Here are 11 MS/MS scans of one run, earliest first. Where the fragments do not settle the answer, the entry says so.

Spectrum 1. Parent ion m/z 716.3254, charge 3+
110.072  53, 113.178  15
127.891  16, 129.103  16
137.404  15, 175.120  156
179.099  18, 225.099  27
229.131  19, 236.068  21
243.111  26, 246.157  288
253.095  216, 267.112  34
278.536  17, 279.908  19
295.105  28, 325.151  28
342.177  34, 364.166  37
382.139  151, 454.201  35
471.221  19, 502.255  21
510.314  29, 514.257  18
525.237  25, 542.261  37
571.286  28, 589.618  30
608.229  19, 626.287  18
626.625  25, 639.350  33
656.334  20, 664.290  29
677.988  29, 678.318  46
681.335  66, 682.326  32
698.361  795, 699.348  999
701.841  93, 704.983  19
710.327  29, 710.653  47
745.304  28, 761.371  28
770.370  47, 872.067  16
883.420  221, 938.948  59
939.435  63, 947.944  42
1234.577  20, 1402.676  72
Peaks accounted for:
110.072 imm H
175.120 y1
225.099 a2
253.095 b2
382.139 b3
510.314 y4
608.229 b5
639.350 y5
701.841 y12 2+
710.327 p-H2O 3+
710.653 p-NH3 3+
745.304 b6
761.371 y13-H2O 2+
770.370 y13 2+
883.420 y15 2+
938.948 y16-H2O 2+
939.435 y16-NH3 2+
947.944 y16 2+
1234.577 y10
1402.676 y12
Best match: DHEPEHPAAEEEHEHVVR (90%)
Calculated monoisotopic mass: 2145.9464 Da
Precursor error: +3.7 ppm
Backbone bonds with an ion: 8 of 17
Source protein: Ribosome hibernation promoting factor (hpf, A0A8S0XUT2)
Protein positions: 103-120
Precursor neutral mass: 2145.954 Da
Order not fixed by the main ion series: D1-H2, P4-E5, P7-A8, A9-H13, H15-V17

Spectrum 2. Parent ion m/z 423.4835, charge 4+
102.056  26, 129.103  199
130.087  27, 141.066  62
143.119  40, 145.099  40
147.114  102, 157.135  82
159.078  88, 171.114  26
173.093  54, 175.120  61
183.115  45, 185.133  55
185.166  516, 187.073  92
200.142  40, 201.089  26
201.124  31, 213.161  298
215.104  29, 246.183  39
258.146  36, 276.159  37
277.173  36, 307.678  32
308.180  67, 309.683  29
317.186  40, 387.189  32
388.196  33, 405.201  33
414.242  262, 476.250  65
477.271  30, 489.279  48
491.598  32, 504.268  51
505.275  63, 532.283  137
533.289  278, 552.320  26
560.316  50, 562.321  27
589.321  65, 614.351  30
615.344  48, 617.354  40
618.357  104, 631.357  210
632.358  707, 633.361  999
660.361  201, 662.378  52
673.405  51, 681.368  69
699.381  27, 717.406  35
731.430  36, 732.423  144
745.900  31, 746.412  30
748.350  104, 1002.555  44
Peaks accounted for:
102.056 imm E
129.103 y1-H2O
130.087 y1-NH3
143.119 a2
147.114 y1
171.114 b2
258.146 b3
562.321 y5
1002.555 y9
Best match: VASTAMKPETLDAKTK (90%)
Calculated monoisotopic mass: 1689.8971 Da
Precursor error: +4.6 ppm
Backbone bonds with an ion: 5 of 15
Source protein: Carboxymuconolactone decarboxylase (DEACI_0858, A0A8S0XAP5)
Protein positions: 24-39
Precursor neutral mass: 1689.905 Da
Order not fixed by the main ion series: V1-A2, T4-K7, P8-L11, D12-T15

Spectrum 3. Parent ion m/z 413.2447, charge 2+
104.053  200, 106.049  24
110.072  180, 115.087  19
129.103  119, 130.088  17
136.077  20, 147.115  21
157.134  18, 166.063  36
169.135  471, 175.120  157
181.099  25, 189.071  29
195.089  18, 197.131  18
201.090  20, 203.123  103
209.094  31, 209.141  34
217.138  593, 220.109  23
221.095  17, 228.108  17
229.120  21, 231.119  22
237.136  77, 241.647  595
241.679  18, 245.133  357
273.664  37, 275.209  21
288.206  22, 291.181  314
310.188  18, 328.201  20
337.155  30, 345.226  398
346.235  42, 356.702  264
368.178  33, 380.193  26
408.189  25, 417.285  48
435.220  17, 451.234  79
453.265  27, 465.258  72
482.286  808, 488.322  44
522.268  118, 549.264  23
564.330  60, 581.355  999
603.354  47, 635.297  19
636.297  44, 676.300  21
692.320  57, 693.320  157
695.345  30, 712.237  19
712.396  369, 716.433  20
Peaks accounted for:
104.053 imm M
110.072 imm H
175.120 y1
195.089 int HG
203.123 int MV-CO
209.141 int VH-CO
217.138 a2
231.119 int MV
237.136 int VH
241.647 y4 2+
245.133 b2
288.206 y2
291.181 y5 2+
328.201 y3-NH3
345.226 y3
356.702 y6 2+
368.178 int MVH
465.258 y4-NH3
482.286 y4
564.330 y5-NH3
581.355 y5
712.396 y6
Best match: LMVHGLR (99%)
Calculated monoisotopic mass: 824.4691 Da
Precursor error: +7.0 ppm
Backbone bonds with an ion: 6 of 6
Source protein: Aminotransferase (DEACI_1965, A0A8S0VXT4)
Protein positions: 299-305
Precursor neutral mass: 824.475 Da
Order not fixed by the main ion series: none

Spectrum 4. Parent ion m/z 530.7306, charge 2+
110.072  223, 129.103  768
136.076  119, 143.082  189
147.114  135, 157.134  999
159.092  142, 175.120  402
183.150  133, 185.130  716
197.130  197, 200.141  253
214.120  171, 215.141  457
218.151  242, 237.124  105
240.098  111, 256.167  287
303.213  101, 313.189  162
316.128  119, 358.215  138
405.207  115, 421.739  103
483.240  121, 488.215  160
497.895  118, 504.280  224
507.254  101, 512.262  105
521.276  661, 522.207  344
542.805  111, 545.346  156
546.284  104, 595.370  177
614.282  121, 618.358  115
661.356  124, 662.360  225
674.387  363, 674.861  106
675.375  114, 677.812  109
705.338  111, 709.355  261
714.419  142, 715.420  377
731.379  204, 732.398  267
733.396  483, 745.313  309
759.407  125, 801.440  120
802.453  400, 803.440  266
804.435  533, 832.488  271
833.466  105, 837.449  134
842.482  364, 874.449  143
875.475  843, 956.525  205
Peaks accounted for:
110.072 imm H
159.092 imm W
175.120 y1
316.128 b2
483.240 y4
522.207 p-NH3 2+
614.282 y5
745.313 y6
Best match: WEMMHNGR (90%)
Calculated monoisotopic mass: 1059.4379 Da
Precursor error: +8.3 ppm
Backbone bonds with an ion: 4 of 7
Source protein: Conserved protein with an ATPase domain (DEACI_1744, A0A8S0X0G8)
Protein positions: 532-539
Precursor neutral mass: 1059.447 Da
Order not fixed by the main ion series: W1-E2, H5-G7

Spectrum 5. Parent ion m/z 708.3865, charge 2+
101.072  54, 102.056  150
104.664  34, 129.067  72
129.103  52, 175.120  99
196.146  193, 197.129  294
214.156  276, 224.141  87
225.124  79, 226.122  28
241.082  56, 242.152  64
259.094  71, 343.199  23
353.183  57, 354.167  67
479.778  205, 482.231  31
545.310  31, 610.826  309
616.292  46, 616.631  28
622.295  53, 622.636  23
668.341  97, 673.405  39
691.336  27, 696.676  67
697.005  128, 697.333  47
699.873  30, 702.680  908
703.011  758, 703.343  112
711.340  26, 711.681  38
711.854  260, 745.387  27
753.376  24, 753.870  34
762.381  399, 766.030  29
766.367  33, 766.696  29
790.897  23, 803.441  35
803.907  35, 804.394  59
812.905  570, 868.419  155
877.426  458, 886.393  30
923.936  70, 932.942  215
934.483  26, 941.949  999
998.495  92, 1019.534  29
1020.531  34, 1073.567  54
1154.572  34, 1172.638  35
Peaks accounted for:
101.072 imm Q
102.056 imm E
175.120 y1
226.122 b2-H2O
343.199 b3
699.873 p-NH3 2+
745.387 y6
1073.567 y9
1172.638 y10
Best match: DKVNTLQEAELR (80%) or KDVNTLQEAELR (10%)
The order of two neighbouring residues is in doubt.
Precursor neutral mass: 1414.758 Da

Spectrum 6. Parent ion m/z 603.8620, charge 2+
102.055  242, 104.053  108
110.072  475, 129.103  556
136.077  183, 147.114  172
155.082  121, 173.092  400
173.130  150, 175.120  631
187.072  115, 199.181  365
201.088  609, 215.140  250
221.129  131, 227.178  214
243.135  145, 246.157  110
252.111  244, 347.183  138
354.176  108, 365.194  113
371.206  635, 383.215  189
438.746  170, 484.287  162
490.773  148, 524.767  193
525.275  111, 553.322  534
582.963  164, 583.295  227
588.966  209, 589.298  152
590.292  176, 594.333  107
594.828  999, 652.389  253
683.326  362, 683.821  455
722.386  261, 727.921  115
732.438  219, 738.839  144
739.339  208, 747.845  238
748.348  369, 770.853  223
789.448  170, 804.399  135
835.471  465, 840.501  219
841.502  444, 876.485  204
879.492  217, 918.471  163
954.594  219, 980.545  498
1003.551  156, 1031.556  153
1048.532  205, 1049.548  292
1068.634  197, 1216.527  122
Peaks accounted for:
102.055 imm E
129.103 y1-H2O
147.114 y1
199.181 a2
227.178 b2
490.773 y9 2+
732.438 y7
879.492 y8
980.545 y9
Best match: ILTFETGKIGK (90%)
Calculated monoisotopic mass: 1205.7020 Da
Precursor error: +6.2 ppm
Backbone bonds with an ion: 4 of 10
Source protein: Polyribonucleotide nucleotidyltransferase (pnp, A0A8S0WH99)
Protein positions: 16-26
Precursor neutral mass: 1205.709 Da
Order not fixed by the main ion series: E5-G10
Another precursor seems to contribute: AEIEGEMGDSHVGLHAR/3 at m/z 603.29, with y1 175.120, b2 201.088, y2 246.157, y3 383.215, y5 553.322, y6 652.389, y7 789.448, y8 876.485, y10 1048.532

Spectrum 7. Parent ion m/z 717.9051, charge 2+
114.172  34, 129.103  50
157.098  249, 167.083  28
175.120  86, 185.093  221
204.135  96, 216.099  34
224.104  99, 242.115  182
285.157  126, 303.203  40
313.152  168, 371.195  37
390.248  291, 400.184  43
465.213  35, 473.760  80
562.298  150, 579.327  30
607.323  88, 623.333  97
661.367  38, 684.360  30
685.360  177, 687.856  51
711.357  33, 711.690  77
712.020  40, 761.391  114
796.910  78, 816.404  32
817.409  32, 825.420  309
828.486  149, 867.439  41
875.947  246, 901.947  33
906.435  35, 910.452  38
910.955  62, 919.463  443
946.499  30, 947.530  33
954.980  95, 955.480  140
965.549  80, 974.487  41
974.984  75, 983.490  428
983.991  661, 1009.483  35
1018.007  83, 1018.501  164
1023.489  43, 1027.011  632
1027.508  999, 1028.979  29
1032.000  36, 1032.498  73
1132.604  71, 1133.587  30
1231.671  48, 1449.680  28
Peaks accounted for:
129.103 y1-H2O
204.135 y2
303.203 y3
371.195 b4
579.327 a6
607.323 b6
661.367 y13 2+
828.486 y8
906.435 b9
947.530 y9-H2O
965.549 y9
1132.604 b11
1231.671 b12
Best match: IGAEVHPSDILVGK (90%)
Calculated monoisotopic mass: 1433.7878 Da
Precursor error: +5.4 ppm
Backbone bonds with an ion: 7 of 13
Source protein: DNA-directed RNA polymerase subunit beta (rpoB, A0A8S0VVU2)
Protein positions: 736-749
Precursor neutral mass: 1433.796 Da
Order not fixed by the main ion series: G2-E4, P7-D9, G13-K14

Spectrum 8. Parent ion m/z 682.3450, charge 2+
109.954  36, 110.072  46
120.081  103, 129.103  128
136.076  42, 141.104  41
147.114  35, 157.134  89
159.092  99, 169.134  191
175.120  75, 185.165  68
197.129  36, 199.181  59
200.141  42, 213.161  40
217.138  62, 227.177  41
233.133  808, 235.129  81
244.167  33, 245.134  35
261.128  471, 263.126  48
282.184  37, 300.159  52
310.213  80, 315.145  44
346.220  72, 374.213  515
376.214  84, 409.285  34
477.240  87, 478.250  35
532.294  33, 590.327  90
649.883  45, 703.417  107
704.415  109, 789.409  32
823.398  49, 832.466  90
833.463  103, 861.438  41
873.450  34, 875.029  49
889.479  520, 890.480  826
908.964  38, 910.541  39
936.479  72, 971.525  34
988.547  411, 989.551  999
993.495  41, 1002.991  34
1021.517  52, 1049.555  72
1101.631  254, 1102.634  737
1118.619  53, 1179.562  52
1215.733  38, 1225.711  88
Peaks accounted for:
120.081 imm F
129.103 y1-H2O
147.114 y1
157.134 a2
300.159 b3
823.398 y7
936.479 y8
993.495 y9
1179.562 y11
Best match: AIDAGLGEDFIDK (90%)
Calculated monoisotopic mass: 1362.6667 Da
Precursor error: +6.4 ppm
Backbone bonds with an ion: 6 of 12
Source protein: CO-methylating acetyl-CoA synthase (DEACI_1304, A0A8S0WGF2)
Protein positions: 683-695
Precursor neutral mass: 1362.675 Da
Order not fixed by the main ion series: A1-I2, G7-D12

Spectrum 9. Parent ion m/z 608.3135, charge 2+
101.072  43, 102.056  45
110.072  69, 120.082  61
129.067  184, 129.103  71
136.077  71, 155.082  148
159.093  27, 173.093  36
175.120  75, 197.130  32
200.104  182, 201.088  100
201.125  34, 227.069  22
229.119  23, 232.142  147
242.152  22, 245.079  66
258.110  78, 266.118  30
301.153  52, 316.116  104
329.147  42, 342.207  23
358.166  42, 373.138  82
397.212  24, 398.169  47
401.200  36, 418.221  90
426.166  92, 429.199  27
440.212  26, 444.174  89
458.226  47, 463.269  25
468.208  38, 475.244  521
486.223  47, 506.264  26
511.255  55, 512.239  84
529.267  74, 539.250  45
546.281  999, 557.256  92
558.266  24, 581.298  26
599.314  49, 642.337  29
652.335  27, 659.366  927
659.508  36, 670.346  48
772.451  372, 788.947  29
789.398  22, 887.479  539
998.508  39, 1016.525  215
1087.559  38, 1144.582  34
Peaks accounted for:
101.072 a2
102.056 imm E
129.067 b2
159.093 imm W
173.093 int AE-CO
175.120 y1
200.104 b3
201.088 int AE
201.125 int DL-CO
227.069 int ED-H2O
229.119 int DL
232.142 y2
242.152 int LAG
245.079 int ED
258.110 int GAE
301.153 a4
316.116 int AED
329.147 b4
342.207 int DLL
358.166 int EDL
373.138 int GAED
401.200 y3-NH3
418.221 y3
426.166 b5-H2O
429.199 int AEDL
444.174 b5
475.244 y4
529.267 a6
539.250 b6-H2O
546.281 y5
557.256 b6
642.337 y6-NH3
652.335 b7-H2O
659.366 y6
670.346 b7
772.451 y7
887.479 y8
998.508 y9-H2O
1016.525 y9
1087.559 y10
1144.582 y11
Best match: AGAEDLLAGWGR (99%)
Calculated monoisotopic mass: 1214.6044 Da
Precursor error: +6.6 ppm
Backbone bonds with an ion: 11 of 11
Source protein: Anthranilate synthase (DEACI_2586, A0A8S0XC57)
Protein positions: 202-213
Precursor neutral mass: 1214.612 Da
Order not fixed by the main ion series: none

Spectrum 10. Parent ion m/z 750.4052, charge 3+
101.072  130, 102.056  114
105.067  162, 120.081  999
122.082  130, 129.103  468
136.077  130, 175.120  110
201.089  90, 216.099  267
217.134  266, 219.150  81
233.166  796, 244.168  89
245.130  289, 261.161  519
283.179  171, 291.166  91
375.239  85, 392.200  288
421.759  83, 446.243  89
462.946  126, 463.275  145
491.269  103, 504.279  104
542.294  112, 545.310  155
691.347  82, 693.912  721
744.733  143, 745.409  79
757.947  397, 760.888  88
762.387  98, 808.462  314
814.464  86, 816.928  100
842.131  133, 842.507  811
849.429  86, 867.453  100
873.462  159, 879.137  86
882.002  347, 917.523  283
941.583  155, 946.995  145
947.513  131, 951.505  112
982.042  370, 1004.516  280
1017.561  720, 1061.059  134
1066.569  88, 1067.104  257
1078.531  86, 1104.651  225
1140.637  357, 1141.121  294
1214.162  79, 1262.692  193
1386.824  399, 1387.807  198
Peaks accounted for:
101.072 imm Q
102.056 imm E
120.081 imm F
129.103 y1-H2O
291.166 y3
504.279 b4
744.733 p-NH3 3+
816.928 y14 2+
873.462 y15 2+
946.995 y16 2+
1004.516 y17 2+
1017.561 y9
1061.059 y18 2+
Best match: KLDFLLQEMNREINTIGSK (90%)
Calculated monoisotopic mass: 2248.1886 Da
Precursor error: +2.3 ppm
Backbone bonds with an ion: 7 of 18
Source protein: UPF0701 protein YloC (DEACI_0135, A0A8S0Y4B4)
Protein positions: 246-264
Precursor neutral mass: 2248.194 Da
Order not fixed by the main ion series: L6-N10, R11-I16, G17-K19

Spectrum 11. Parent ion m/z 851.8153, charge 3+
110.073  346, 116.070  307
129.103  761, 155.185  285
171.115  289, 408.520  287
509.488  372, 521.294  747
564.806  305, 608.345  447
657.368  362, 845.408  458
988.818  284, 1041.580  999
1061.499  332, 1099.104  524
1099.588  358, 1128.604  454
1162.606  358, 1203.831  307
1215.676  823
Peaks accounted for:
521.294 y9 2+
564.806 y10 2+
608.345 b10 2+
1041.580 y9
1099.104 y19 2+
1128.604 y10
1215.676 b10
Best match: DLKEIIREFAPLSPEQAINLTR (60%)
Precursor neutral mass: 2552.424 Da

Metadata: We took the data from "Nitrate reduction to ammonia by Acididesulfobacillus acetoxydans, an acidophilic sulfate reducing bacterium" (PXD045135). The sample was obtained from Acididesulfobacillus acetoxydans. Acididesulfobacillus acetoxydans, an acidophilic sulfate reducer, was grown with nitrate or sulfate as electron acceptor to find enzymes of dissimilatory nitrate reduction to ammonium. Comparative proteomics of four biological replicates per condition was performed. The enzyme used for digestion was trypsin. Recorded with HCD fragmentation (instrument: Orbitrap Exploris 480).